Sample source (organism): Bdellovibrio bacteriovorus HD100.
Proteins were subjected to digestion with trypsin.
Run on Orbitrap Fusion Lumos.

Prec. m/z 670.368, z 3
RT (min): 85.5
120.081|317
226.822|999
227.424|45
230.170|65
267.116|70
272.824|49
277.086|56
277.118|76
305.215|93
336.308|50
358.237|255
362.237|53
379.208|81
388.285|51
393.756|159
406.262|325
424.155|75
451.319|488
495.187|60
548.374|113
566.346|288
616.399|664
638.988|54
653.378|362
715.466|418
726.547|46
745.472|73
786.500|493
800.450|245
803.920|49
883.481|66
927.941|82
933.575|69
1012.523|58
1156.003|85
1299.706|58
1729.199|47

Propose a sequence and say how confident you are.
[TMTpro]-TPLVAFEM[Oxidation]FSDK[TMTpro] 0.99

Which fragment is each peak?
120.081 imm. F, 277.086 int EM[Oxidation], 277.118 int FE, 305.215 intact tag, 406.262 b1, 424.155 int FEM[Oxidation], 451.319 y1, 495.187 int AFEM[Oxidation], 566.346 y2, 616.399 b3, 653.378 y3, 715.466 b4, 786.500 b5, 800.450 y4, 883.481 y5-CH4SO, 933.575 b6, 1012.523 y6-CH4SO